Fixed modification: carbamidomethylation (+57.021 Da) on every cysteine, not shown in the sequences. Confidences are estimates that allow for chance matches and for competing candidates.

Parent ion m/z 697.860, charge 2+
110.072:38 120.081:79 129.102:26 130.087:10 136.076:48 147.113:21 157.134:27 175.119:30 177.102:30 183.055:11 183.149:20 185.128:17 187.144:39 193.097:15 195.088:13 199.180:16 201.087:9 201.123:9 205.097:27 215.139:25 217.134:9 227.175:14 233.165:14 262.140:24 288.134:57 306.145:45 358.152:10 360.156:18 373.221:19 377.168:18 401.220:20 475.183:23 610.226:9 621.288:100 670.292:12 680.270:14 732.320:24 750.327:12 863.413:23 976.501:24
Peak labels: 147.11 y1 +K; 262.14 y2 +D; 377.17 y3 +D; 621.29 y5 +PF; 750.33 y6 +E; 863.41 y7 +I; 976.50 y8 +I; 205.10 b2 +GF; 306.15 b3 +T; 129.10 y1-H2O; 130.09 y1-NH3; 732.32 y6-H2O; 288.13 b3-H2O; 401.22 b4-H2O; 177.10 a2; 187.14 TI-CO internal; 199.18 II-CO internal; 215.14 TI internal; 227.18 II internal; 360.16 PFD internal; 475.18 PFDD internal; 120.08 imm. F
Likeliest peptide: GFTIIIEPFDDK
Probability correct: 90%
Chemical formula: C66H99N13O20
Cleavages seen: 9 of 11
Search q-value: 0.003
Stretches of unproven order: G1-F2, P8-F9

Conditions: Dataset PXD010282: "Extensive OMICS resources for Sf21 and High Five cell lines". Species listed for the study: Spodoptera frugiperda and Trichoplusia ni. The digestion used trypsin. Note that fragments of known charge are reported as if singly charged.